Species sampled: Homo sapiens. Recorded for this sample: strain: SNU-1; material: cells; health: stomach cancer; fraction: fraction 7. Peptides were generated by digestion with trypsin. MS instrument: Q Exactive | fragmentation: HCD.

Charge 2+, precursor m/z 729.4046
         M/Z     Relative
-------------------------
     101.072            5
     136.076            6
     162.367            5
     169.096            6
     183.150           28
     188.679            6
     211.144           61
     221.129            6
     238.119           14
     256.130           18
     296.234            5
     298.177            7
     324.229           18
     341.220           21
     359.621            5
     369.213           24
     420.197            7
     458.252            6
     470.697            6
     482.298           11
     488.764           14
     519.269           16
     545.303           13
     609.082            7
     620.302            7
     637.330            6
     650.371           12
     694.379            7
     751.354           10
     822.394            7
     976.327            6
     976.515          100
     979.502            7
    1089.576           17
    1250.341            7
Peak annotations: y4 = 458.252; y6 +HV = 694.379; y9 +PAN = 976.515; y9^2 = 488.764; y10^2 +L = 545.303; y12^2 +PL = 650.371; b3 +ASP = 256.130; b4 +L = 369.213; b5 +L = 482.298; b3-H2O = 238.119; a4 = 341.220; internal-PA = 169.096; internal-PL-CO = 183.150; internal-PL = 211.144; internal-SPL = 298.177; internal-PLL = 324.229; internal-PANH = 420.197; internal-PANHV = 519.269
Putative peptide: ASPLLPANHVTMAK(+8), good, 90%
Theoretical neutral mass: 1456.7952 Da
Precursor mass error: -0.4 ppm
Explained intensity: 76%
Bonds covered: 6 of 13
From protein: Isoleucine--tRNA ligase, mitochondrial (IARS2, Q9NSE4)
Protein positions: 373-386
Organism: Homo sapiens
Precursor neutral mass: 1456.795 Da
Residues the ladder does not order: A1-S2, P6-N8, H9-V10, T11-K14